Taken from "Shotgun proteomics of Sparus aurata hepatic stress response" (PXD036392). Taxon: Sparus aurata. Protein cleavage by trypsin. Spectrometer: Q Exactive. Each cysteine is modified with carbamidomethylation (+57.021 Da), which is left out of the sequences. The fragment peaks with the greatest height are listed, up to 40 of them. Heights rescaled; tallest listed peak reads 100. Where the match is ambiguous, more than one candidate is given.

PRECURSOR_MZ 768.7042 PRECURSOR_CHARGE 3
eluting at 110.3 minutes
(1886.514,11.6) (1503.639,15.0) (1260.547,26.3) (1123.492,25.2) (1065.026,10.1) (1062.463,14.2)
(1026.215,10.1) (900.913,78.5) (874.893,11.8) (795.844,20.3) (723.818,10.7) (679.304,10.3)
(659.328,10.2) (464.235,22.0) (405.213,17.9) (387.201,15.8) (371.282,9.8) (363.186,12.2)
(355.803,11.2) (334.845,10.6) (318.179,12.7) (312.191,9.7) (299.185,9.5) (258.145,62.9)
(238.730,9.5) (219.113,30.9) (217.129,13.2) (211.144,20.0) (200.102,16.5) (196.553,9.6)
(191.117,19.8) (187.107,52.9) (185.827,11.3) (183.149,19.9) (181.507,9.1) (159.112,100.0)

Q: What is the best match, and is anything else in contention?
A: SVAFVPISGWHGDNMLETSEK 0.99

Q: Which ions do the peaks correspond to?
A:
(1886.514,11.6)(?) (1503.639,15.0)(y(13)) (1260.547,26.3)(y(11)) (1123.492,25.2)(y(10)) (1065.026,10.1)(?) (1062.463,14.2)(?)
(1026.215,10.1)(?) (900.913,78.5)(y(16)++) (874.893,11.8)(?) (795.844,20.3)(y(14)++) (723.818,10.7)(y(12)++) (679.304,10.3)(?)
(659.328,10.2)(?) (464.235,22.0)(y(4)) (405.213,17.9)(b(4)) (387.201,15.8)(b(4)-H2O) (371.282,9.8)(?) (363.186,12.2)(y(3))
(355.803,11.2)(?) (334.845,10.6)(?) (318.179,12.7)(internal-VAF) (312.191,9.7)(?) (299.185,9.5)(?) (258.145,62.9)(b(3))
(238.730,9.5)(?) (219.113,30.9)(internal-AF) (217.129,13.2)(?) (211.144,20.0)(internal-PI) (200.102,16.5)(?) (196.553,9.6)(?)
(191.117,19.8)(internal-AF-CO) (187.107,52.9)(b(2)) (185.827,11.3)(?) (183.149,19.9)(internal-PI-CO) (181.507,9.1)(?) (159.112,100.0)(a(2))

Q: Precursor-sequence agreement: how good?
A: That is an error of +0.7 ppm, since the calculated m/z is 768.7037.

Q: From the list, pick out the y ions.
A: y3, y4, y10, y11, y12, y13, y14 and y16.

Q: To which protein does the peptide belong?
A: Elongation factor 1-alpha (LOC115578802, A0A671YVJ2), residues 187 to 207; the same sequence is also encoded elsewhere (other genes: 1).

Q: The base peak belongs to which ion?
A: The ion a(2) accounts for m/z 159.112: the first 2 residues (SV), charge 1+, minus CO.